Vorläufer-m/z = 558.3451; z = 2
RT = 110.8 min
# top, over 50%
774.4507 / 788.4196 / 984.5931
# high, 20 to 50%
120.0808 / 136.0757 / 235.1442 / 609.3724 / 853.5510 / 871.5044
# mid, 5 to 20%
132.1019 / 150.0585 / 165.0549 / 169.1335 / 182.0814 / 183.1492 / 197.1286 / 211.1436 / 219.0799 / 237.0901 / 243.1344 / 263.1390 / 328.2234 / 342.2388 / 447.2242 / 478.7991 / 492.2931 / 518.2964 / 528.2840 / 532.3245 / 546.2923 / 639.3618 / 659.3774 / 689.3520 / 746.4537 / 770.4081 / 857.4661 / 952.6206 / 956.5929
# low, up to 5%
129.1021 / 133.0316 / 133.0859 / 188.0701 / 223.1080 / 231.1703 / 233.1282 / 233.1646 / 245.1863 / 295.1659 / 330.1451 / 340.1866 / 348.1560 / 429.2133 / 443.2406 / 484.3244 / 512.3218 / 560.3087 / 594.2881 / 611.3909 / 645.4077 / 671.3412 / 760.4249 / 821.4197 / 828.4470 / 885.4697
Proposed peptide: YVLRLEPLL
Assignment confidence: weak, 50%
Alternatives: YVIRLEPLL (weak, 50%)
The sequence fits with Ile and with Leu.
Fragment matches (top candidate): y1 132.1019; immonium Y 136.0757; PL-CO internal 183.1492; PL internal 211.1436; a2 235.1442; LE internal 243.1344; y2 245.1863; b2 263.1390; LEP internal 340.1866; y3 342.2388; LRLE internal 512.3218; b4 532.3245; b5 645.4077; a6 746.4537; b6 774.4507; y7 853.5510; b7 871.5044; y8 952.6206; a8 956.5929; b8 984.5931

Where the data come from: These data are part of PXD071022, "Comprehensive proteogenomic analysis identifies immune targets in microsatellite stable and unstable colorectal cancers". The sample material stems from Homo sapiens. Conditions of this sample: material: primary tumor tissue (rectum); clinical group: rectum adenocarcinoma; extract: HLA class I peptides (W6/32 immunoprecipitation). Was there a digestion step? No, the peptides were measured without protease treatment. Analysis was carried out on Orbitrap Ascend.